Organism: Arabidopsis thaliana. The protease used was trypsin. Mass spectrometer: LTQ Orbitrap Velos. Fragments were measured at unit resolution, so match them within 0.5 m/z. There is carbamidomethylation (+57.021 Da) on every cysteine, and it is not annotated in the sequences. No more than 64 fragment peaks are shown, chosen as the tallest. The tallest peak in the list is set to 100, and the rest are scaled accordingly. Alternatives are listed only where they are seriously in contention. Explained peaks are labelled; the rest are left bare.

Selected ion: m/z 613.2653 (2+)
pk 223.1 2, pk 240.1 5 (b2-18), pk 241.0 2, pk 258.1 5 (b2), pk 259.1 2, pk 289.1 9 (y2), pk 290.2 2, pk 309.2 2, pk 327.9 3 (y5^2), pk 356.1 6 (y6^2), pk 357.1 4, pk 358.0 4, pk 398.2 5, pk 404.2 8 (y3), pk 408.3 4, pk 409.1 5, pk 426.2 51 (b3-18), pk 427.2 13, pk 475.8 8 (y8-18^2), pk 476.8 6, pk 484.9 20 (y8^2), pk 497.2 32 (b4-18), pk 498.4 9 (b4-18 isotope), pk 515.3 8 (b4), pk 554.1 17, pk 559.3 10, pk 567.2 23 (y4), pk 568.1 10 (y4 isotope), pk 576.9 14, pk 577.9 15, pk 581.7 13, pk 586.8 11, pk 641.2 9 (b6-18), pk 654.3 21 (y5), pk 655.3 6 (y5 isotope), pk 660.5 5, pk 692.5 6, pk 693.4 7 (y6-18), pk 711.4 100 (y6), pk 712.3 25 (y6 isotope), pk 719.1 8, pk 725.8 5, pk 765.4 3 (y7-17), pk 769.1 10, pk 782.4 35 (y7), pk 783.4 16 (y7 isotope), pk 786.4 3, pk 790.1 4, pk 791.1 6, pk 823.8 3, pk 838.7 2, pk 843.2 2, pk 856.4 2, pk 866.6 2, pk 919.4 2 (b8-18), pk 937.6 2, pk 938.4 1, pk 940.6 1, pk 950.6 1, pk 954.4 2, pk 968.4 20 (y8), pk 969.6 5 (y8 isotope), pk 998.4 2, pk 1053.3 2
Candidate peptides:
1. EQWAGSYDNR	almost certain, 99%
Mods: none | Precursor mass error: +0.1 ppm | Intensity explained: 69% | Cleavages seen: 7 of 9 | Neutral mass: 1224.516 Da